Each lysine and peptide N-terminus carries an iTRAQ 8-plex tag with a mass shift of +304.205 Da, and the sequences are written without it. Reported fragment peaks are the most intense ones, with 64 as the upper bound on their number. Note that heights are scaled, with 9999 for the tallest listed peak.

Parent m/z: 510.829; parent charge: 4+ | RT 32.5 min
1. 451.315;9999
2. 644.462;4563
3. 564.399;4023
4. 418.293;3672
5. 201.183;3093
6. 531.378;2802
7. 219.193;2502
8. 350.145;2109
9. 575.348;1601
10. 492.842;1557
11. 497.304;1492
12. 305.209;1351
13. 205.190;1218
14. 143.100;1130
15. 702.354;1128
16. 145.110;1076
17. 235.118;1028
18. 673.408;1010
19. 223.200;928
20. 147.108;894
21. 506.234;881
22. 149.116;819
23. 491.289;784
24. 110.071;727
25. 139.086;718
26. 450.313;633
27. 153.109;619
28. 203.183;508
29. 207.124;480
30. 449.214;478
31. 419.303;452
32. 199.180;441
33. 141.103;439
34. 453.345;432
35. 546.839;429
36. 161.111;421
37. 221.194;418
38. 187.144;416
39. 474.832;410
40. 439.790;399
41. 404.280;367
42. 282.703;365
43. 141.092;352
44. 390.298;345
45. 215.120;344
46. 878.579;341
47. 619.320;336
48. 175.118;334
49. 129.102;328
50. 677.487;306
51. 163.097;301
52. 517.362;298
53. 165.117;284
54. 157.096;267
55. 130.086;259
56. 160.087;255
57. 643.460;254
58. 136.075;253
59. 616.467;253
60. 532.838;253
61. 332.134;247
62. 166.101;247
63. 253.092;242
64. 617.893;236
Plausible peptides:
* IIIPHDVGLTILK: 99%
Elemental formula: C82[13C]14H166N22[15N]2O23
Explained intensity: 62%
Backbone bonds with an ion: 10 of 12
Precursor neutral mass: 2039.287 Da
Stretches of unproven order: P4-H5, L9-T10
Ions assigned:
1. 451.315;9999 <y(1)>
2. 644.462;4563 <b(3)>
3. 564.399;4023 <y(2)>
4. 418.293;3672 <b(1)>
5. 201.183;3093 <unassigned>
6. 531.378;2802 <b(2)>
7. 219.193;2502 <unassigned>
8. 350.145;2109 <internal PHD>
9. 575.348;1601 <b(8)^2>
10. 492.842;1557 <unassigned>
11. 497.304;1492 <b(6)^2>
12. 305.209;1351 <whole tag>
13. 205.190;1218 <unassigned>
14. 143.100;1130 <unassigned>
15. 702.354;1128 <unassigned>
16. 145.110;1076 <unassigned>
17. 235.118;1028 <internal PH>
18. 673.408;1010 <b(10)-18^2>
19. 223.200;928 <unassigned>
20. 147.108;894 <unassigned>
21. 506.234;881 <internal PHDVG>
22. 149.116;819 <unassigned>
23. 491.289;784 <unassigned>
24. 110.071;727 <immonium H>
25. 139.086;718 <unassigned>
26. 450.313;633 <unassigned>
27. 153.109;619 <unassigned>
28. 203.183;508 <unassigned>
29. 207.124;480 <internal PH-28>
30. 449.214;478 <internal PHDV>
31. 419.303;452 <unassigned>
32. 199.180;441 <unassigned>
33. 141.103;439 <unassigned>
34. 453.345;432 <unassigned>
35. 546.839;429 <b(7)^2>
36. 161.111;421 <unassigned>
37. 221.194;418 <unassigned>
38. 187.144;416 <unassigned>
39. 474.832;410 <y(6)^2>
40. 439.790;399 <b(5)^2>
41. 404.280;367 <unassigned>
42. 282.703;365 <y(2)^2>
43. 141.092;352 <unassigned>
44. 390.298;345 <a(1)>
45. 215.120;344 <unassigned>
46. 878.579;341 <b(5)>
47. 619.320;336 <internal PHDVGL>
48. 175.118;334 <unassigned>
49. 129.102;328 <internal VG-28>
50. 677.487;306 <y(3)>
51. 163.097;301 <unassigned>
52. 517.362;298 <unassigned>
53. 165.117;284 <unassigned>
54. 157.096;267 <internal VG>
55. 130.086;259 <unassigned>
56. 160.087;255 <unassigned>
57. 643.460;254 <unassigned>
58. 136.075;253 <unassigned>
59. 616.467;253 <a(3)>
60. 532.838;253 <unassigned>
61. 332.134;247 <unassigned>
62. 166.101;247 <unassigned>
63. 253.092;242 <internal HD>
64. 617.893;236 <unassigned>

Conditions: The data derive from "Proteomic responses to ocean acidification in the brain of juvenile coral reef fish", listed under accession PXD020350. The sample was obtained from Acanthochromis polyacanthus. Sample details: material: whole brain; time: juvenile, 5 weeks old; extract: protein, tryptic peptides, SCX fractionated; mixed channels: control and elevated CO2 (short-term, long-term, inter-generational) for sensitive and tolerant parental phenotypes. Proteolysis was carried out with trypsin. Which instrument? Q Exactive HF.